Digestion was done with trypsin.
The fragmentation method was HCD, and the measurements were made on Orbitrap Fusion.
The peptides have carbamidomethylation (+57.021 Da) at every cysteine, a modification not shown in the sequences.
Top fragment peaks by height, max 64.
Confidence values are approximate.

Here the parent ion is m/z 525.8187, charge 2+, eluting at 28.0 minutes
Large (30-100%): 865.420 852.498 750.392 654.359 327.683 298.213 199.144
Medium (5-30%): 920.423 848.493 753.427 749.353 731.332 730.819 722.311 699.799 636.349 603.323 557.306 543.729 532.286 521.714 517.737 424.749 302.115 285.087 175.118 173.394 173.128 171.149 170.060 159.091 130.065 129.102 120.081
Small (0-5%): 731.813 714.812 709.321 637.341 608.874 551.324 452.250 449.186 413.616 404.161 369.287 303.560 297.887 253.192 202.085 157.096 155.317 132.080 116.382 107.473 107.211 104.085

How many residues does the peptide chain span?
10 residues.

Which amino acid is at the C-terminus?
R, that is, arginine.

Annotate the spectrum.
{"y1": 175.118, "y5": 557.306, "y6": 654.359, "y6²⁺": 327.683, "y7": 753.427, "y8": 852.498, "b2": 199.144, "b3": 298.213, "y6-H2O": 636.349, "a2": 171.149}

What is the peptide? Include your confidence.
VVVVPPGIDR (very strong)